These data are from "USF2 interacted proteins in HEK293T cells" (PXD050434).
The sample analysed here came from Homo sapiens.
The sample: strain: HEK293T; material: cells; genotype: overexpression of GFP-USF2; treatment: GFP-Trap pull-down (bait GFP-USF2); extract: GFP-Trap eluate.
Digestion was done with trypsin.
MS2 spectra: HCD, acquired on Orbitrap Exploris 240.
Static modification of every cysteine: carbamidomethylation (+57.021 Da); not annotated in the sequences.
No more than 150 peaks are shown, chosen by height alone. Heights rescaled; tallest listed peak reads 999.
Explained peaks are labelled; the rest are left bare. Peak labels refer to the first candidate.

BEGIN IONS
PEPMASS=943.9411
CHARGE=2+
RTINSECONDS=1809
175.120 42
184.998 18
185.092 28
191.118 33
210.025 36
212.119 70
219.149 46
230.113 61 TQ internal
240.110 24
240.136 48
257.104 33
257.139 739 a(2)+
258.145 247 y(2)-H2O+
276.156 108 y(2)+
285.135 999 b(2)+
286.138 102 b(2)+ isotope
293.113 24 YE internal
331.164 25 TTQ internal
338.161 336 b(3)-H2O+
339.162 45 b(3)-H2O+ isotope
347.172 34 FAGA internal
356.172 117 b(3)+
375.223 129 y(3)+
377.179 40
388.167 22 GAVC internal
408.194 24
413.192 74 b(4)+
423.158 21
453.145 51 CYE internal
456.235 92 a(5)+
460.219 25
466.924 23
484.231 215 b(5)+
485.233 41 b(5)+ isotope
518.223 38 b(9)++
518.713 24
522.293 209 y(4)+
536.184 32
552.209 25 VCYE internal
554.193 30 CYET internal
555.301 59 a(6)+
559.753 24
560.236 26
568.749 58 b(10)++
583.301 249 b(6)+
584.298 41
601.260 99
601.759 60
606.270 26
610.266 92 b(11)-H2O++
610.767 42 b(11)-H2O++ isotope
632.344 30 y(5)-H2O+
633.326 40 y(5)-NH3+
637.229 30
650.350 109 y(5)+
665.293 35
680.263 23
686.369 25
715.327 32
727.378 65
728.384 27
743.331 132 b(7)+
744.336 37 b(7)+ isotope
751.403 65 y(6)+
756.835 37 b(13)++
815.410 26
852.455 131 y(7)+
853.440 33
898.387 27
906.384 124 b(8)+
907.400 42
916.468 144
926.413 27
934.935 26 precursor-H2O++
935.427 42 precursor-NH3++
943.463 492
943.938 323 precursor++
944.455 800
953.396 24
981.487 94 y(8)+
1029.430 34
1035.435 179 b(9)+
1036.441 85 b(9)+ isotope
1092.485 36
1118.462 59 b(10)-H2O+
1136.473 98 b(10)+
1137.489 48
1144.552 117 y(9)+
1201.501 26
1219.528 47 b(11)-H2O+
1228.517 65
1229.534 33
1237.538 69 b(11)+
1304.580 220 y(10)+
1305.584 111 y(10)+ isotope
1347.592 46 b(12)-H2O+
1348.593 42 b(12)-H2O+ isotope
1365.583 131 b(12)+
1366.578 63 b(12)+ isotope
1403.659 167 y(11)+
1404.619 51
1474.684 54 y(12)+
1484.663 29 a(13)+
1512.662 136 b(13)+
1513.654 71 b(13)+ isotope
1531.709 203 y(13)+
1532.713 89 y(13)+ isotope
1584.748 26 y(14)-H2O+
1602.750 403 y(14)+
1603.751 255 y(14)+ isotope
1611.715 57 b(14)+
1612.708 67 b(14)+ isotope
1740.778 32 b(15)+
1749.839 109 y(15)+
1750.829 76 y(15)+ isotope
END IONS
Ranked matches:
* HFAGAVCYETTQFVEK | 0.99
Modifications: only the fixed ones
Chemical formula: C85H123N21O26S
Theoretical neutral mass: 1885.8669 Da
Matched intensity: 74%
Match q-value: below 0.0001
Stretches of unproven order: none